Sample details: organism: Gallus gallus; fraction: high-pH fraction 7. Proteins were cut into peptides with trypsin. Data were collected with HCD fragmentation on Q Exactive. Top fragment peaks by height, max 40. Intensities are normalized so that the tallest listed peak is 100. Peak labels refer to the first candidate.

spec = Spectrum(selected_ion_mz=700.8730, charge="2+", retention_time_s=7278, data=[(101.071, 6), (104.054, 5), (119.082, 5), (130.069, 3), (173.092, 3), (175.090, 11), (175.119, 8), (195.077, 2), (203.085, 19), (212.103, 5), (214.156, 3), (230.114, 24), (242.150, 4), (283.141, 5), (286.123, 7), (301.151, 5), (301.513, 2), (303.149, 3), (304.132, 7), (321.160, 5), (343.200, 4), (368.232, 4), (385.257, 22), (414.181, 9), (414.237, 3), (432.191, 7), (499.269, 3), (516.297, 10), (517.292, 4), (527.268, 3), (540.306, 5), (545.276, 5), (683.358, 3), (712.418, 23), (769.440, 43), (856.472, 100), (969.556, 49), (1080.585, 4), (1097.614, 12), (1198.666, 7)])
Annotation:
175.119  y1 +R
385.257  y3 +PI
516.297  y4 +M
712.418  y6 +PV
769.440  y7 +G
856.472  y8 +S
969.556  y9 +L
1097.614  y10 +Q
1198.666  y11 +T
203.085  b2 +MA
304.132  b3 +T
432.191  b4 +Q
545.276  b5 +L
368.232  y3-NH3
499.269  y4-NH3
1080.585  y10-NH3
540.306  y10-H2O(2+)
286.123  b3-H2O
414.181  b4-H2O
527.268  b5-H2O
175.090  a2
173.092  internal-AT
212.103  internal-TQ-H2O
214.156  internal-QL-CO
230.114  internal-TQ
242.150  internal-QL
283.141  internal-ATQ-H2O
301.151  internal-ATQ
343.200  internal-TQL
414.237  internal-ATQL
101.071  immonium Q
104.054  immonium M
Interpretation: MATQLSGPVMPIR - near certain, 99%
Calculated monoisotopic mass: 1399.7316 Da
Cleavages seen: 9 of 12
Protein: Large ribosomal subunit protein eL13 (RPL13, P41125)
Residues: 146-158
Precursor neutral mass: 1399.731 Da